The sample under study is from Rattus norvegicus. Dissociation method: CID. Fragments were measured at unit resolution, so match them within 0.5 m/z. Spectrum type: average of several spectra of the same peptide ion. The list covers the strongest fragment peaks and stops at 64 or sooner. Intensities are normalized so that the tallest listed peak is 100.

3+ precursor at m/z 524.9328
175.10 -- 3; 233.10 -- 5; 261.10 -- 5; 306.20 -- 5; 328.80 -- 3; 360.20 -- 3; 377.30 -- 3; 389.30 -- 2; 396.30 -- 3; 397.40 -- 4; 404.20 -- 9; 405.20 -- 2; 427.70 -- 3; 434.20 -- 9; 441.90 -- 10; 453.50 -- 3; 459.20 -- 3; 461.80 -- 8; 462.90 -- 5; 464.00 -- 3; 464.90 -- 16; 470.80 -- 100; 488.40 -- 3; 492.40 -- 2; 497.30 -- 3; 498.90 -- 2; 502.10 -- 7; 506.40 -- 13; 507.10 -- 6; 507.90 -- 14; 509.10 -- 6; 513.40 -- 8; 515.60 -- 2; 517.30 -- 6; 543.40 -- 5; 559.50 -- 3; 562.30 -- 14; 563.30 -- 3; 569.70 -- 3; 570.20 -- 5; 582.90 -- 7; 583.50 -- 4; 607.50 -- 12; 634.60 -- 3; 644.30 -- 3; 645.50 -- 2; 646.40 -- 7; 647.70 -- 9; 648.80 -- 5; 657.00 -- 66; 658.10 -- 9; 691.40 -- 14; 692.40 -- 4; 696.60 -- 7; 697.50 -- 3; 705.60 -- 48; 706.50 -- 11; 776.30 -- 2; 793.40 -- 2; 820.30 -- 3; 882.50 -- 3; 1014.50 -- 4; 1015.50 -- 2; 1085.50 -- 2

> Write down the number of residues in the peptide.
13 residues in total.

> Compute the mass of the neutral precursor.
Applying (m/z − 1.00728) × 3 yields 1571.777 Da.

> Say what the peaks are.
175.10 -> y1 | 233.10 -> a2 | 261.10 -> b2 | 306.20 -> y2 | 328.80 -> b6^2 | 360.20 -> b3 | 377.30 -> b7^2 | 434.20 -> y3 | 441.90 -> b8^2 | 459.20 -> y7^2 | 470.80 -> y12^3 | 488.40 -> b4 | 506.40 -> b9^2 | 507.90 -> y8^2 | 543.40 -> y9^2 | 559.50 -> b5 | 562.30 -> y4 | 563.30 -> y4 13C | 607.50 -> y10^2 | 657.00 -> y11^2 | 691.40 -> y5 | 692.40 -> y5 13C | 705.60 -> y12^2 | 820.30 -> y6 | 882.50 -> b8 | 1014.50 -> y8 | 1015.50 -> y8 13C | 1085.50 -> y9

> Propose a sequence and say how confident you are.
YPVKAPPEEQQMR
Assignment confidence: very strong, 99%
Also possible: none in contention

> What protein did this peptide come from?
Regulating synaptic membrane exocytosis protein 1 (Rims1, Q9JIR4), residues 386 to 398.